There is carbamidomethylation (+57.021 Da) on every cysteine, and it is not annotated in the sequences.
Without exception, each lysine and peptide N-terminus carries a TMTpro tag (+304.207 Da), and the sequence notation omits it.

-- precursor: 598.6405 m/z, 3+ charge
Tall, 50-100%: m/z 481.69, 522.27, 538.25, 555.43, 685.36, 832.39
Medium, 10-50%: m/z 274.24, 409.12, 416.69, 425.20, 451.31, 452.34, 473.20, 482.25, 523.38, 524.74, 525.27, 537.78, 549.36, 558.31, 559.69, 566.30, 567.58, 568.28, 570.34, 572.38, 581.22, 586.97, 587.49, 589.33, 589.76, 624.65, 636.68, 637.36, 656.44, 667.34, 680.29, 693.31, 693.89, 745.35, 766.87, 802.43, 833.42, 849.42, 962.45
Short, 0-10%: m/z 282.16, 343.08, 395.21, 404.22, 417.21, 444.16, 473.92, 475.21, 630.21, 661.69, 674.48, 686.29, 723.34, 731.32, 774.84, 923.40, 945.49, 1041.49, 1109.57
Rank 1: VSDDQLFYLM[+15.9949]SR (firm)
Theoretical neutral mass: 1792.8990 Da
Precursor mass error: +0.4 ppm
Cleavages seen: 7 of 11
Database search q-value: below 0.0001
Source protein: Iron-sulfur cluster assembly protein SufB (KY5_1846c, A0A291Q605)
Neutral mass: 1792.900 Da
Residues the ladder does not order: S2-Q5, S11-R12
Fragment ions:
409.12	y3
522.27	y4
685.36	y5
343.08	y5++
832.39	y6
416.69	y6++
945.49	y7
404.22	b1
849.42	b5
962.45	b6
481.69	b6++
1109.57	b7
555.43	b7++
636.68	b8++
693.31	b9++
766.87	b10++
667.34	y5-H2O
523.38	y4 isotope
686.29	y5 isotope
833.42	y6 isotope

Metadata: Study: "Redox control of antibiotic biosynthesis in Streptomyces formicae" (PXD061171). This sample is of Streptomyces formicae origin. The sample: material: whole-cell biomass; medium: SFM agar; time: 5 days growth. Cleaved with trypsin. The mass spectrometer used was Orbitrap Eclipse, with CID as the fragmentation method. Fragments were measured at unit resolution, so match them within 0.5 m/z.